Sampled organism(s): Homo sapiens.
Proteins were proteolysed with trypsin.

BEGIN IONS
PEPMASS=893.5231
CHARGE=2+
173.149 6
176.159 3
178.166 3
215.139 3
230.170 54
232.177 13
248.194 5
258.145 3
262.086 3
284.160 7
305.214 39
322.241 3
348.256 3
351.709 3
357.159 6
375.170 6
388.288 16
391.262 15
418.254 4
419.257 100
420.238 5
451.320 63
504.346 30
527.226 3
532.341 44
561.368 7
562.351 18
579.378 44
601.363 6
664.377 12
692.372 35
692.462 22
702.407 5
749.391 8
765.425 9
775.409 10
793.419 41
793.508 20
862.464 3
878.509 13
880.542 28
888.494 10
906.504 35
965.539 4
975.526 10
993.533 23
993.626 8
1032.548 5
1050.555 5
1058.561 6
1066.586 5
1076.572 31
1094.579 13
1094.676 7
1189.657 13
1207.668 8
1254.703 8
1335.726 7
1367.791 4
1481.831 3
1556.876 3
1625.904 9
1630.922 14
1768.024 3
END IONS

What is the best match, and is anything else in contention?
#1 [TMTpro]-NIC[Carbamidomethyl]TLSTIQK[TMTpro] 99%

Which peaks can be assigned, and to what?
451.320	y1 +K[TMTpro]
579.378	y2 +Q
692.462	y3 +I
793.508	y4 +T
880.542	y5 +S
993.626	y6 +L
1094.676	y7 +T
1254.703	y8 +C[Carbamidomethyl]
1367.791	y9 +I
419.257	b1 +[TMTpro]-N
532.341	b2 +I
692.372	b3 +C[Carbamidomethyl]
793.419	b4 +T
906.504	b5 +L
993.533	b6 +S
1094.579	b7 +T
1207.668	b8 +I
1335.726	b9 +Q
561.368	y2-H2O
562.351	y2-NH3
775.409	b4-H2O
888.494	b5-H2O
975.526	b6-H2O
1076.572	b7-H2O
1189.657	b8-H2O
391.262	a1
504.346	a2
664.377	a3
765.425	a4
878.509	a5
965.539	a6
1066.586	a7
215.139	TL internal
262.086	C[Carbamidomethyl]T internal
357.159	IC[Carbamidomethyl]T-H2O internal
375.170	IC[Carbamidomethyl]T internal
305.214	intact tag

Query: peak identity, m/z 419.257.
Identity of m/z 419.257: b1 - the first residue (N), charge 1+.

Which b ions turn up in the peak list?
b1, b2, b3, b4, b5, b6, b7, b8 and b9.